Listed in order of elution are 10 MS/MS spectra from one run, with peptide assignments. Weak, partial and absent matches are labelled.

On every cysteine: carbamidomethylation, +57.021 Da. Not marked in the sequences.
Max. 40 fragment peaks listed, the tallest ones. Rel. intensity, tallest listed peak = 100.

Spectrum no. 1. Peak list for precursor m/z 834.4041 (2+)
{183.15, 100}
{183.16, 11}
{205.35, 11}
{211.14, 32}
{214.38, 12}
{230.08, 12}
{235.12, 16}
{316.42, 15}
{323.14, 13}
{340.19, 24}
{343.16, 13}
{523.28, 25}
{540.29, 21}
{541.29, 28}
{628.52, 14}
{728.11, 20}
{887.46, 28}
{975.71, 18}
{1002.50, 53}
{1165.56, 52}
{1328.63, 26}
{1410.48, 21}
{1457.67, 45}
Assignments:
mz,ion
1002.50,y9
1165.56,y10
1328.63,y11
1457.67,y12
211.14,b2
340.19,b3
183.15,a2
230.08,internal-DN
Sequences that fit: {"PLEYYDNNVNGTLR": "probable, 90%"}
Calculated monoisotopic mass: 1666.7951 Da
Precursor mass error: -0.9 ppm
Share of listed intensity explained: 56%
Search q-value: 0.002
Residues the ladder does not order: P1-L2, D6-R14

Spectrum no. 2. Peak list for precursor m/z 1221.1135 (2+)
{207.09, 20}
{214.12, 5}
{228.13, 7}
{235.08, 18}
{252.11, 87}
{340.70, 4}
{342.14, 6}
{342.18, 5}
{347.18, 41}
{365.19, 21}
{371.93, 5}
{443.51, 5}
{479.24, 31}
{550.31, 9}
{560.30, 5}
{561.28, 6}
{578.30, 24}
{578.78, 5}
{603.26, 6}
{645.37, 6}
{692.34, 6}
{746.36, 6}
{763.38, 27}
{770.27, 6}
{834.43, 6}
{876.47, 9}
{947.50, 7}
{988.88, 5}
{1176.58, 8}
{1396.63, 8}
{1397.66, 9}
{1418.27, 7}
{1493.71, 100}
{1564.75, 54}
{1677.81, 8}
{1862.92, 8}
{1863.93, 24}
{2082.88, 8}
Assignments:
mz,ion
645.37,y5
1176.58,y10
1493.71,y13
1564.75,y14
1862.92,y17
252.11,b2
365.19,b3
479.24,b4
578.30,b5
692.34,b6
763.38,b7
876.47,b8
947.50,b9
235.08,b2-NH3
347.18,b3-H2O
560.30,b5-H2O
561.28,b5-NH3
746.36,b7-NH3
550.31,a5
214.12,internal-NV
228.13,internal-NI
342.18,internal-NIN
1863.93,y17+i
Sequences that fit: {"HNINVNAIAPGYMATNNTQQLR selected as M+1": "probable, 90%"}
Calculated monoisotopic mass: 2439.2077 Da
Share of listed intensity explained: 82%
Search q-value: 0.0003
Residues the ladder does not order: H1-N2, P10-Y12, M13-N17, T18-R22

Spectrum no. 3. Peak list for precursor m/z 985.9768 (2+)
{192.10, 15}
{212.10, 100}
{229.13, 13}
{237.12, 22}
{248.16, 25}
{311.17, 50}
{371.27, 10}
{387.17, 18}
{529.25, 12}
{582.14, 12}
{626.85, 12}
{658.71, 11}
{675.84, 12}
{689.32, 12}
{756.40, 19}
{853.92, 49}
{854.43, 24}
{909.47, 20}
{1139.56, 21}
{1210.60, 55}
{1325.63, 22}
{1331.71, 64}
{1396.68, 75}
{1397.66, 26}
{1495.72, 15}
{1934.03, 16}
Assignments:
mz,ion
248.16,y2
1139.56,y10
1210.60,y11
1325.63,y12
1396.68,y13
1495.72,y14
853.92,y16^2
237.12,a2
311.17,internal-PNV
Sequences that fit: {"YTPNVADATEAQIQQATK, carrying a sodium ion in place of a proton (+21.982 Da) at an undetermined site": "possible, 40%", "other": "possible, 60%"}

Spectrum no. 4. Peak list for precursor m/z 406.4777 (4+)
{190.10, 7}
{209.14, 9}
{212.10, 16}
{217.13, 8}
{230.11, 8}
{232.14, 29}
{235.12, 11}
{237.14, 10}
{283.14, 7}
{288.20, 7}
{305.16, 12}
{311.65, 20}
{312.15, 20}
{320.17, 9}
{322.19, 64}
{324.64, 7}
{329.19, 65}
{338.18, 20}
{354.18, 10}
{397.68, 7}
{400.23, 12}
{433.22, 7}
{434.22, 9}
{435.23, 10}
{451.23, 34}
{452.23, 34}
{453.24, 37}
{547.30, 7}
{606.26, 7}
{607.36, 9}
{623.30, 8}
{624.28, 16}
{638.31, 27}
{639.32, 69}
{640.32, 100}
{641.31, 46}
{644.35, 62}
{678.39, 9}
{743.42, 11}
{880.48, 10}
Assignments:
mz,ion
232.14,y2
329.19,y3
400.23,y4
547.30,y5
644.35,y6
743.42,y7
880.48,y8
230.11,b3
212.10,b3-H2O
283.14,b4-H2O
354.18,b5-H2O
320.17,internal-SIH-H2O
338.18,internal-SIH
Sequences that fit: {"AASAAGLSIHVPFAPGR selected as M+1": "confident, 99%"}
Calculated monoisotopic mass: 1620.8736 Da
Share of listed intensity explained: 31%
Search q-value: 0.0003
Residues the ladder does not order: A1-S3, A4-I9, G16-R17

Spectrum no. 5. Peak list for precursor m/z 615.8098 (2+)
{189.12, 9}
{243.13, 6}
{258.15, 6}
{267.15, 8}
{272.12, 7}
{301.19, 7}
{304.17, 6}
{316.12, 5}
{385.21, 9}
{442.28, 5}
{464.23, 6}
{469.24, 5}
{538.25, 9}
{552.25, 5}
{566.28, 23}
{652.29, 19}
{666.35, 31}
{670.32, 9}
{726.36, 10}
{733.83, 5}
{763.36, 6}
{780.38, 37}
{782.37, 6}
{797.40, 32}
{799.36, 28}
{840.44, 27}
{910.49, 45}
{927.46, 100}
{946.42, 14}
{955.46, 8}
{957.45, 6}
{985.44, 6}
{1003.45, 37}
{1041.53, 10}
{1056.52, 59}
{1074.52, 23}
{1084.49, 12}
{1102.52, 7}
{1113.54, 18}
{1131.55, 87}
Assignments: no ion series assigned
Sequences that fit: no peptide assigned

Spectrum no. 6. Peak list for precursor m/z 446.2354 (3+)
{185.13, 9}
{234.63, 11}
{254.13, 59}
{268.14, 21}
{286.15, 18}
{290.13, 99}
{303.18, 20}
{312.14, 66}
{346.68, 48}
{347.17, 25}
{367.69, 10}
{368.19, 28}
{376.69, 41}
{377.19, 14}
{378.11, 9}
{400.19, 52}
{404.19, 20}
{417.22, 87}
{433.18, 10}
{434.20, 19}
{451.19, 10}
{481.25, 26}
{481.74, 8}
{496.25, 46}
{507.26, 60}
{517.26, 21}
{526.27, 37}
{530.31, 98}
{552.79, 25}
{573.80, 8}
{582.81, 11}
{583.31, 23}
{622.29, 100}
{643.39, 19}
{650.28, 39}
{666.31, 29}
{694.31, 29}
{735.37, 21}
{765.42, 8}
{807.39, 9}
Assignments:
mz,ion
303.18,y2
417.22,y3
530.31,y4
643.39,y5
434.20,y7^2
526.27,y9^2
582.81,y10^2
694.31,b7
807.39,b8
286.15,y2-NH3
400.19,y3-NH3
481.74,y8-H2O^2
517.26,y9-H2O^2
573.80,y10-H2O^2
666.31,a7
451.19,internal-LAID[Cation:Ca]
Sequences that fit: {"TALAIDAIINQR with a calcium ion in place of two protons (+37.947 Da); the site is not settled": "probable, 90%"}

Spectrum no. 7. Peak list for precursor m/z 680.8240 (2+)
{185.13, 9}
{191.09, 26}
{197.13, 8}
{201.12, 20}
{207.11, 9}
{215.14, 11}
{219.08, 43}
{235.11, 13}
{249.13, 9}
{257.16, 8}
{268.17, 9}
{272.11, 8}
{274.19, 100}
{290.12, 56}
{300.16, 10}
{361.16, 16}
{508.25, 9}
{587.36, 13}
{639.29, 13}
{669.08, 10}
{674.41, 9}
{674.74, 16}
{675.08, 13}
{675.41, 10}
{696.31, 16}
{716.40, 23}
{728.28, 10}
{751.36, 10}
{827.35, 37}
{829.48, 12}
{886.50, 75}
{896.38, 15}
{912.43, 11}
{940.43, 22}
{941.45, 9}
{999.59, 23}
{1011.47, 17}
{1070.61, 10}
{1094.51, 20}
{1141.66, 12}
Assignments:
mz,ion
249.13,y2
508.25,b5
639.29,b6
696.31,b7
827.35,b8
940.43,b9
1011.47,b10
1094.51,b11-H2O
Sequences that fit: {"VVGDHMGMLATVM": "confident, 99%"}
Calculated monoisotopic mass: 1359.6349 Da
Precursor mass error: -1.1 ppm
Share of listed intensity explained: 18%
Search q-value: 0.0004
Termini: one end was not made by the enzyme
Residues the ladder does not order: V1-H5, V12-M13

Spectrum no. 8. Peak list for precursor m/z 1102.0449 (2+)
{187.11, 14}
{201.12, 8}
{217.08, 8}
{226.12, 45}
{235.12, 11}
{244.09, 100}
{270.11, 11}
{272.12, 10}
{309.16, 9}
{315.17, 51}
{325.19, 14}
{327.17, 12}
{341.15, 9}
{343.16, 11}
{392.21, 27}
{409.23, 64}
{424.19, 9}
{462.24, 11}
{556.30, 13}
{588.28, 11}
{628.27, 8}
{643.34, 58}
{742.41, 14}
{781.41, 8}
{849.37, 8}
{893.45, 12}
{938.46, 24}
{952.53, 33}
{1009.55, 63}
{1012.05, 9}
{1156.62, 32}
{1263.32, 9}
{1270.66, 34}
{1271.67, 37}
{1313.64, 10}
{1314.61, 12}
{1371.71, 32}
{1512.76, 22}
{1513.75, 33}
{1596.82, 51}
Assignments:
mz,ion
409.23,y3
556.30,y4
643.34,y5
742.41,y6
952.53,y8
1009.55,y9
1156.62,y10
1270.66,y11
1371.71,y12
1596.82,y14
244.09,b3
343.16,b4
392.21,y3-NH3
315.17,a4
187.11,internal-VS
226.12,internal-PQ
235.12,internal-PH
272.12,internal-GDV
309.16,internal-PQT-H2O
327.17,internal-PQT
341.15,internal-DPQ
588.28,internal-PQTNF
1271.67,y11+i
Sequences that fit: {"AGDVFDPQTNFGPLVSFPHR selected as M+2": "confident, 99%"}
Calculated monoisotopic mass: 2200.0702 Da
Share of listed intensity explained: 78%
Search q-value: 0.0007
Residues the ladder does not order: A1-D3, F5-D6, P7-Q8, P13-L14, P18-R20

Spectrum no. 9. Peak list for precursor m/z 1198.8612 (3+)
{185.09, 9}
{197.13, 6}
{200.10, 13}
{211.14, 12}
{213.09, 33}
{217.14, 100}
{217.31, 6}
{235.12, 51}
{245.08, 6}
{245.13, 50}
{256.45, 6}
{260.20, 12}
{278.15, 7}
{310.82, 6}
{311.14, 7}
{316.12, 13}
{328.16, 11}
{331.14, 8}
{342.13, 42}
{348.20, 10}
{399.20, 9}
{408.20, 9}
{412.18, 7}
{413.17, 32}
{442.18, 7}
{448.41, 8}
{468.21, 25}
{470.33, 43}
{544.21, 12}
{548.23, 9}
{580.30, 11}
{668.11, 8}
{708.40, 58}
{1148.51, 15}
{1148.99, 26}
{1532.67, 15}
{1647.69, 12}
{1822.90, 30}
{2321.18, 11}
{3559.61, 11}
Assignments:
mz,ion
708.40,y5
1532.67,y12
1647.69,y13
1148.51,y18^2
245.13,b2
408.20,b3
217.14,a2
316.12,internal-DEA
342.13,internal-PDE
413.17,internal-PDEA
544.21,internal-PDEAM
Sequences that fit: {"MIYPDEAMLYAPVEWHDCSEGFEDIRYEK selected as M+1": "possible, 60%", "other": "possible, 40%"}

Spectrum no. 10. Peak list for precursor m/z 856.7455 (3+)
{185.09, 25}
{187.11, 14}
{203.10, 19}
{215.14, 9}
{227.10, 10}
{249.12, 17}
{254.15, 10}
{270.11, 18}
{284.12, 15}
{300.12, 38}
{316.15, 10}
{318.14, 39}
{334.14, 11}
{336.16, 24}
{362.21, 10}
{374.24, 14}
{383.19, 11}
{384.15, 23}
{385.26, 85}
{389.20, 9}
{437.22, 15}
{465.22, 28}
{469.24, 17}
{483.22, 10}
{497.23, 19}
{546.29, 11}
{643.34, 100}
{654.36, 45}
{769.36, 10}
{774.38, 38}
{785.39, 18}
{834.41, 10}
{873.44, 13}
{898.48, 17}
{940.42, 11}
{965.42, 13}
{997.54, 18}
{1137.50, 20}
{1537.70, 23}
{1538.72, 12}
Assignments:
mz,ion
374.24,y3
546.29,y5
643.34,y6
774.38,y7
873.44,y8
1537.70,y14
769.36,y14^2
203.10,b2
185.09,b2-H2O
300.12,b3-H2O
270.11,internal-PGD
316.15,internal-TDV
384.15,internal-PGDN
Sequences that fit: {"TTDVTGTIELPEGVEMVMPGDNIK plus a sodium ion in place of a proton (+21.982 Da), site not determined": "possible, 40%", "other": "possible, 60%"}

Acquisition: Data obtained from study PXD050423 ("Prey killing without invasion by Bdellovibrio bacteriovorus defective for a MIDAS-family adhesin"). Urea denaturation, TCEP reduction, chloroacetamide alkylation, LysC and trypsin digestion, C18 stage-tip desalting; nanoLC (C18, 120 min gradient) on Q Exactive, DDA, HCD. Peptides were produced with trypsin as the protease. Fragmentation by HCD; spectra measured on Q Exactive.